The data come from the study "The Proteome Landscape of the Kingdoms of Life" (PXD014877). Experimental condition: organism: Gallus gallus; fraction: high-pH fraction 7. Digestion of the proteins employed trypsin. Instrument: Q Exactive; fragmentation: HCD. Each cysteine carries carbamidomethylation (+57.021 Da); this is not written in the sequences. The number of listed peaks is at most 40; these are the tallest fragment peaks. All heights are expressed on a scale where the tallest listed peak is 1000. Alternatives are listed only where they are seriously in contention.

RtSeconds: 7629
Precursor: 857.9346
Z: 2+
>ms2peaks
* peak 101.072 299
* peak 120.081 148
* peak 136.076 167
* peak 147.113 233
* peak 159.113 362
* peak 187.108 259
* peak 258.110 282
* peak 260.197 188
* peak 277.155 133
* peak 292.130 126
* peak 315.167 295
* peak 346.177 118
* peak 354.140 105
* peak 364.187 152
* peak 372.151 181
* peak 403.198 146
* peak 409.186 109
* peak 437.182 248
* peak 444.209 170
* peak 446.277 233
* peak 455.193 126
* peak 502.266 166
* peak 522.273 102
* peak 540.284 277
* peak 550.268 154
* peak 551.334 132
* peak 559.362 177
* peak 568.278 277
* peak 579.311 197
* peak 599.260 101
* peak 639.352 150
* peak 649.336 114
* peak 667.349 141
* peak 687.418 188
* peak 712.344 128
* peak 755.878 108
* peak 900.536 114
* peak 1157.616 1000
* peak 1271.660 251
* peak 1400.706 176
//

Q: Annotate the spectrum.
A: 1157.616 y9 | 159.113 a2 | 101.072 imm(Q) | 315.167 b3 | 258.110 int(QE) | 187.108 b2 | 1271.660 y10 | 147.113 y1 | 446.277 y3 | 579.311 y9^2 | 260.197 y2 | 687.418 y5 | 372.151 int(QEN) | 559.362 y4 | 1400.706 y11 | 444.209 b4 | 712.344 int(PCNVQL) | 900.536 y7 | 755.878 y12-H2O^2 | 354.140 int(QEN-H2O) | 522.273 y8-NH3^2 | 599.260 int(PCNVQ)

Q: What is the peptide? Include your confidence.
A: SVQENPCNVQLWIK, probability 99%

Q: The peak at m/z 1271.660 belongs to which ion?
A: The m/z 1271.660 peak is y10, meaning the last 10 residues (NPCNVQLWIK), charge 1+.

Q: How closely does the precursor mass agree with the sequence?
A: The calculated m/z equals 857.9327; accordingly, the error equals +2.2 ppm.

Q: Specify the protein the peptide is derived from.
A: Zinc finger C3H1-type containing (ZFC3H1, A0A8V0YAQ2, Gallus gallus), residues 1347 to 1360.